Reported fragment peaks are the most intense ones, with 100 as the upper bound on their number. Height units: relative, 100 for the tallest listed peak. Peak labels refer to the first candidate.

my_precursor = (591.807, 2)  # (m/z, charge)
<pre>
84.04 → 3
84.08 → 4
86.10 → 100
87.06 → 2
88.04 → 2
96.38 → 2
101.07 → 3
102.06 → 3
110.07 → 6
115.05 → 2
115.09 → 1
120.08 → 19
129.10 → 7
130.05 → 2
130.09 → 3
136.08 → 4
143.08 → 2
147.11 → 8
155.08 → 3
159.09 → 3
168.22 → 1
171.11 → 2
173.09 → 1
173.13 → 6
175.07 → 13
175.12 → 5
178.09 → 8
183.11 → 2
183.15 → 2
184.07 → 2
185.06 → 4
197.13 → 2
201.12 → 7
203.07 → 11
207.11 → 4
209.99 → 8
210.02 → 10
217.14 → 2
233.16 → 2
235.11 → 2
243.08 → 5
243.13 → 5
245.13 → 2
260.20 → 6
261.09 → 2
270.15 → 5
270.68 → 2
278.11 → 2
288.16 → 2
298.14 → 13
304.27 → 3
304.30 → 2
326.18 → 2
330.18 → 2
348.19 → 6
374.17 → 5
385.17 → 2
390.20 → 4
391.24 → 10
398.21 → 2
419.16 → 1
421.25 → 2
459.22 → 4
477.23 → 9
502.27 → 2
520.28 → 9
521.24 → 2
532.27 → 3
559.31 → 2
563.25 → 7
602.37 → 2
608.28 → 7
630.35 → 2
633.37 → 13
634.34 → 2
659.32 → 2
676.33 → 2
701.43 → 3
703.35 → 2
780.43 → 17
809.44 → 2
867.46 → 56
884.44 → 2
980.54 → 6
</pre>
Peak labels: 147.11 -> y1 +K; 260.20 -> y2 +L; 391.24 -> y3 +M; 520.28 -> y4 +E; 633.37 -> y5 +L; 780.43 -> y6 +F; 867.46 -> y7 +S; 980.54 -> y8 +I; 203.07 -> b2 +DS; 129.10 -> y1-H2O; 130.09 -> y1-NH3; 502.27 -> y4-H2O; 185.06 -> b2-H2O; 298.14 -> b3-H2O; 385.17 -> b4-H2O; 88.04 -> a1; 175.07 -> a2; 288.16 -> a3; 173.13 -> internal-SI-CO; 183.11 -> internal-SI-H2O; 201.12 -> internal-SI; 207.11 -> internal-SF-CO; 235.11 -> internal-SF; 243.08 -> internal-EM-H2O; 243.13 -> internal-LE; 261.09 -> internal-EM; 348.19 -> internal-ISF; 374.17 -> internal-LEM; 390.20 -> internal-FLE; 477.23 -> internal-SFLE; 521.24 -> internal-FLEM; 84.04 -> immonium E-H2O; 84.08 -> immonium K-NH3; 86.10 -> immonium L/I; 102.06 -> immonium E; 120.08 -> immonium F
Shortlist:
1. DSISFLEMLK	99%
Modifications: none; Calculated mass: 1181.6002 Da; Explained intensity: 73%; Backbone bonds with an ion: 8 of 9; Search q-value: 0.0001

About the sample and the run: In terms of species, the sample is from Toxoplasma gondii GT1. Conditions of this sample: material: tachyzoites. Enzyme: trypsin. The spectra were recorded on Q Exactive.